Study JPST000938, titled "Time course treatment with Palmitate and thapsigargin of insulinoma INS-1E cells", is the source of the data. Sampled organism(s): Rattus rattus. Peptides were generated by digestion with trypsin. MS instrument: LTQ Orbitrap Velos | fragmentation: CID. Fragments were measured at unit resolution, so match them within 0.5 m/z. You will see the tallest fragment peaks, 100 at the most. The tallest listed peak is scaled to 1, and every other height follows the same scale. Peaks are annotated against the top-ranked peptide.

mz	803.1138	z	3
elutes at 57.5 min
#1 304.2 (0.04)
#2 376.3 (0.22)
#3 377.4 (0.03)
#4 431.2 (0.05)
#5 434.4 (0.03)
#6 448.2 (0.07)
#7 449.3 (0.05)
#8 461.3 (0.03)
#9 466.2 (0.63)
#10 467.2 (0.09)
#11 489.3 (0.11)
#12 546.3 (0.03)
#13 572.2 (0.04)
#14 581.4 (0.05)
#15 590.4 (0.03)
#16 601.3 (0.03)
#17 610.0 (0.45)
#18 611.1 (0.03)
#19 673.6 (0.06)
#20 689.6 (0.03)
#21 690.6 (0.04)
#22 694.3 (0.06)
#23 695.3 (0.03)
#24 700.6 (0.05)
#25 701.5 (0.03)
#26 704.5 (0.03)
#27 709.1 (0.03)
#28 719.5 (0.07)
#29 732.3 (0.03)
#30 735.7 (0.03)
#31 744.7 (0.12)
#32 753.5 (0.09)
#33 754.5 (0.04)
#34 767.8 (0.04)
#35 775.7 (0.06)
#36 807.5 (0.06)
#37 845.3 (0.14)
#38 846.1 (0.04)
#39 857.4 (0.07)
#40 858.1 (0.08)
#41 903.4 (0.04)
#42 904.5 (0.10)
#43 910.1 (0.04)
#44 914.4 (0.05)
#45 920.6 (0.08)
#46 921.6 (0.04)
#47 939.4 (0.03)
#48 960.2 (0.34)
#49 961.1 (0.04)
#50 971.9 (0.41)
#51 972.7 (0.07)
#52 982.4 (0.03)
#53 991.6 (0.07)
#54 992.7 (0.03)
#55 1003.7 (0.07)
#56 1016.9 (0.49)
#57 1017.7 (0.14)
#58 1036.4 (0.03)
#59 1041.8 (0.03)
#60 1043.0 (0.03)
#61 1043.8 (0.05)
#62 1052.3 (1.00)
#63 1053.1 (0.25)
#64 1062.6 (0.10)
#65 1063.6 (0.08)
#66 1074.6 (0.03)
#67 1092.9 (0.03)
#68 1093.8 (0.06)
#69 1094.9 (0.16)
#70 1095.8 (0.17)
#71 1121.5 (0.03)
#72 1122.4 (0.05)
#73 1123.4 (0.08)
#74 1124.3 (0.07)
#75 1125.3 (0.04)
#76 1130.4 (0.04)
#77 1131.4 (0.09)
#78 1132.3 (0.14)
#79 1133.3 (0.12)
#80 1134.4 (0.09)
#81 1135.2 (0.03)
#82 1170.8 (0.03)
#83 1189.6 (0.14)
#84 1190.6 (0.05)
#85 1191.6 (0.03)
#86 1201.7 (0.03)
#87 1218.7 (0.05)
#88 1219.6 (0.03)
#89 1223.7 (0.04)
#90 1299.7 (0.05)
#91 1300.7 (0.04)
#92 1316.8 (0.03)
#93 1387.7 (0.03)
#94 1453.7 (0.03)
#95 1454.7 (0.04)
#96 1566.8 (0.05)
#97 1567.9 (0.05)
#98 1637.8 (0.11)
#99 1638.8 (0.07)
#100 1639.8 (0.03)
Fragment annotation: 466.2 = y3, 581.4 = y4, 694.3 = y5, 807.5 = y6, 920.6 = y7, 991.6 = y8, 1062.6 = y9, 1218.7 = y10, 610.0 = y10^2, 845.3 = y15^2, 960.2 = y17^2, 1016.9 = y18^2, 376.3 = b1, 489.3 = b2, 590.4 = b3, 719.5 = b4, 904.5 = b6, 1003.7 = b7, 1074.6 = b8, 1189.6 = b9, 673.6 = b10^2, 744.7 = b12^2, 971.9 = b16^2, 448.2 = y3-H2O, 461.3 = a2, 377.4 = b1 iso1, 467.2 = y3 iso1, 695.3 = y5 iso1, 921.6 = y7 iso1, 992.7 = y8 iso1, 1063.6 = y9 iso1, 1190.6 = b9 iso1, 1219.6 = y10 iso1
Likeliest peptide: (+304.21)-AITEANVADRAALLLDQYR, 0.99
Modifications: an iTRAQ 8-plex tag on the N-terminus
Molecular formula: C98[13C]7H175N30[15N]O33
Mass error: +0.9 ppm
Matched intensity: 48%
From protein: Alpha-mannosidase (Man2a2, A0A0G2JWG1)
Protein positions: 390-408
Observed mass: 2406.320 Da
Stretches of unproven order: A5-N6, Q17-R19